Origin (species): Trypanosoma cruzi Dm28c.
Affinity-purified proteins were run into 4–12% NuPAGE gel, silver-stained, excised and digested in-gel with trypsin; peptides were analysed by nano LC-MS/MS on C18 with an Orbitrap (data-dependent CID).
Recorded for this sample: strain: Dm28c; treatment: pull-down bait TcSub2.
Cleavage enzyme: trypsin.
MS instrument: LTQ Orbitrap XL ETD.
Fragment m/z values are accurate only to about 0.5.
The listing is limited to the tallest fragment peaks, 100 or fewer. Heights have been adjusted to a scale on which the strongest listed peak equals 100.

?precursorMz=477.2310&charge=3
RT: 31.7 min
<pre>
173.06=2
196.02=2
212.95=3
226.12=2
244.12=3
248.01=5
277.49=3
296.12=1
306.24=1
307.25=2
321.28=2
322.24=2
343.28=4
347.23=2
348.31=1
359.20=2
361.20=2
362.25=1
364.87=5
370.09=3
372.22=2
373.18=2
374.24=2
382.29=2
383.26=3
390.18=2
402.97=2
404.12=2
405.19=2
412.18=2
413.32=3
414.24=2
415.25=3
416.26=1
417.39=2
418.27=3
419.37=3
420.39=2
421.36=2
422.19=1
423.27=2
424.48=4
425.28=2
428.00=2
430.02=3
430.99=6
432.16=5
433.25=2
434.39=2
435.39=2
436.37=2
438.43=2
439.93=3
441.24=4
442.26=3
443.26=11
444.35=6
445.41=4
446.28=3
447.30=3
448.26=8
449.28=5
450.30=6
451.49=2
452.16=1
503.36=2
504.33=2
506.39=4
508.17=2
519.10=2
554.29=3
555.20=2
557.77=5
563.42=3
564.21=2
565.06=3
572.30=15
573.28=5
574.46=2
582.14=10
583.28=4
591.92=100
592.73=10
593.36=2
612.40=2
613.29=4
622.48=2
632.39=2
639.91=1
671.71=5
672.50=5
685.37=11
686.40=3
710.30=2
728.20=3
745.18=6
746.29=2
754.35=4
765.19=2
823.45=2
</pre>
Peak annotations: y2 +PK (244.12) | y3 +K (372.22) | y4 +A (443.26) | y5 +E (572.30) | y6 +L (685.37) | y10^2 (591.92) | b2 +SC[Carbamidomethyl] (248.01) | b5 +GNY (582.14) | b6 +Y (745.18) | y5 13C (573.28) | b5 13C (583.28) | y6 13C (686.40) | b6 13C (746.29)
Rank 1: SC[Carbamidomethyl]GNYYLEAKPK
Confidence: confident, 99%
Calculated monoisotopic mass: 1428.6708 Da | Error: +0.3 ppm | Intensity explained: 43% | Backbone bonds with an ion: 7 of 11 | From protein: 60S ribosomal protein L7 (TCDM_01378, V5DR72) | Position in protein: 71-82 | Protein's organism: Trypanosoma cruzi | Measured neutral mass: 1428.671 Da | Order not fixed by the main ion series: S1-C2, G3-Y5, P11-K12